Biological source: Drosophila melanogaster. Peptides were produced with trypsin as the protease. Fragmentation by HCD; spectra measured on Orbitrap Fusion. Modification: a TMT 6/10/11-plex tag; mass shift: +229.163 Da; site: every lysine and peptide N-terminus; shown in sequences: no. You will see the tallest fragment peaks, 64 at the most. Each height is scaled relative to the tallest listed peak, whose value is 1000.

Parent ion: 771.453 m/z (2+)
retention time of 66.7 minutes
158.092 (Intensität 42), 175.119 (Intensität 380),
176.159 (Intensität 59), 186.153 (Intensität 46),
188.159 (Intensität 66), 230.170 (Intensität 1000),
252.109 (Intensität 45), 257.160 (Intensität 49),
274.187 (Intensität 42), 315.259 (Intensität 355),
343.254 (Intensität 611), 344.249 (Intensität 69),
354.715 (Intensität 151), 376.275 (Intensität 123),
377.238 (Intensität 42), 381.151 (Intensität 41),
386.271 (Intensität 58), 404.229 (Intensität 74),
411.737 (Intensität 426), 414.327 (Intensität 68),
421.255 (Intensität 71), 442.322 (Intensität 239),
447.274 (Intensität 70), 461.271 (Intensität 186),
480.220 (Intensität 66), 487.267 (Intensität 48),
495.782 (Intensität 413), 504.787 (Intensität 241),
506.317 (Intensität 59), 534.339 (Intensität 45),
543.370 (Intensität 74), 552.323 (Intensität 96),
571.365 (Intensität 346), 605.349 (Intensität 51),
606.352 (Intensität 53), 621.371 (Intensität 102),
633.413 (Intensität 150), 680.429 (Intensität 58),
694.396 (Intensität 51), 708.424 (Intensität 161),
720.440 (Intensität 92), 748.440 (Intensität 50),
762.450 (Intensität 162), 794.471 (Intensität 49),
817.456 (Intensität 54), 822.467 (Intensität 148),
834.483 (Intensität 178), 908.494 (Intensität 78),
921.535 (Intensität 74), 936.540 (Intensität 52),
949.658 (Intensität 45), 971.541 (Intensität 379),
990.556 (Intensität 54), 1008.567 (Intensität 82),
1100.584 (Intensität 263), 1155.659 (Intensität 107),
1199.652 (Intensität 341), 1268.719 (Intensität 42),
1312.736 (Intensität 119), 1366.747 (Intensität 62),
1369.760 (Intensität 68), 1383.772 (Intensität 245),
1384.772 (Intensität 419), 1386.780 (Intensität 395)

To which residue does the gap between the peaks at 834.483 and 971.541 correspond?
The gap is 137.058, which matches histidine (H), residue mass 137.059.

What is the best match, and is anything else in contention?
LVEHNVSIFVR [0.99]

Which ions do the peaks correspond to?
{"cleaved tag": 230.170, "b1": 343.254, "b5^2+": 411.737, "b7-H2O^2+": 495.782, "y1": 175.119, "y8": 971.541, "a1": 315.259, "b3": 571.365, "y10": 1199.652, "y9": 1100.584, "b7^2+": 504.787, "b2": 442.322, "b6^2+": 461.271, "y7": 834.483, "precursor-H2O^2+": 762.450, "b4": 708.424, "b5": 822.467, "y5": 621.371, "b8-H2O^2+": 552.323, "y6": 720.440, "b7": 1008.567, "b6": 921.535, "y3-NH3": 404.229, "a3": 543.370, "y3": 421.255, "a2": 414.327, "internal-VEHN": 480.220, "a4": 680.429, "b7-H2O": 990.556, "y7-NH3": 817.456, "y2-NH3": 257.160, "a5": 794.471, "y4": 534.339, "internal-HN": 252.109, "y1-NH3": 158.092, "b9": 1268.719, "y2": 274.187, "internal-EHN": 381.151}

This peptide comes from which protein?
ATP-citrate synthase (Q6AWP8), residues 370 to 380 (other genes whose proteins hold it: 1).

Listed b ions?
b1, b2, b3, b4, b5, b6, b7 and b9.

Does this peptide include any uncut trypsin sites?
No site was missed.

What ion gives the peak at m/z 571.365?
Assignment for m/z 571.365: b3, i.e. the first 3 residues (LVE), charge 1+.